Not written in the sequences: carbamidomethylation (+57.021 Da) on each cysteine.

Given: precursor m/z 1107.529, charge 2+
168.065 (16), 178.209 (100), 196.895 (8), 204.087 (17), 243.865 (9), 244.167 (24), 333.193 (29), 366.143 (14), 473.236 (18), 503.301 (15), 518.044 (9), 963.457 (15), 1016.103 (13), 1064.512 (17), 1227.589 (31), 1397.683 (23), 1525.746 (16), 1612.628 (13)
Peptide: AGSKESEQGLYTCTAQGIWK (high, 90%)
PTMs: only the fixed ones | Formula: C95H148N26O33S | Calculated mass: 2213.0423 Da | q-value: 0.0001 | Protein's organism: Macaca mulatta | Order not fixed by the main ion series: A1-E5, S6-E7, G9-L10, C13-Q16, G17-I18, W19-K20
Ions assigned:
  333.193 y2
  473.236 b5
  503.301 y4
  963.457 y8
  1064.512 y9
  1227.589 y10
  1397.683 y12
  1525.746 y13

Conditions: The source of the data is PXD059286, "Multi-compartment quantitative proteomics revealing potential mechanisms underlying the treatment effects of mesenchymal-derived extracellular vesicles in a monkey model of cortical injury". Sample species: Macaca mulatta. Recorded for this sample: material: depleted plasma; health: cortical injury of primary motor cortex; time: 14 days after injury (before second infusion). Digestion protease: trypsin. Acquisition: HCD on Orbitrap Fusion Lumos.